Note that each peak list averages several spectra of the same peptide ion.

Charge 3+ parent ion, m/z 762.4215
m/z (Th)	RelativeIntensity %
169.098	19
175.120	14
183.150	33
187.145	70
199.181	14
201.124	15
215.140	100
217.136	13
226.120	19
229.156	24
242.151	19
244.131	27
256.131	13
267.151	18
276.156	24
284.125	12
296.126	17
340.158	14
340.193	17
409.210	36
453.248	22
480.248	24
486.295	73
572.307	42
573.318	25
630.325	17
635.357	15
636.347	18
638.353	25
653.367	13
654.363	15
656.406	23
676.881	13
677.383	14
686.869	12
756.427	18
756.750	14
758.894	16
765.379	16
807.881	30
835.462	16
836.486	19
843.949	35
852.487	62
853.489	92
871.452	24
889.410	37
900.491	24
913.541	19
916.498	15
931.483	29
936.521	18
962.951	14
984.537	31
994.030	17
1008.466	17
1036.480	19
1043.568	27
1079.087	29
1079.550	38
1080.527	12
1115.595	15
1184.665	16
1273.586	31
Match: KAVDNALRDFELSGIGLPIEK [near certain, 99%]
Mods: none
Theoretical neutral mass: 2284.2427 Da
Identified fragments: 276.156 -> y2, 486.295 -> y4, 656.406 -> y6, 913.541 -> y9, 936.521 -> y17^2, 994.030 -> y18^2, 1043.568 -> y19^2, 1079.087 -> y20^2, 630.325 -> b11^2, 686.869 -> b12^2, 758.894 -> b14^2, 843.949 -> b16^2, 900.491 -> b17^2, 256.131 -> b5-NH3^2, 756.427 -> p-H2O^3, 756.750 -> p-NH3^3, 340.193 -> internal PIE

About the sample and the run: The analysed material came from Escherichia coli. Fragmentation type: HCD.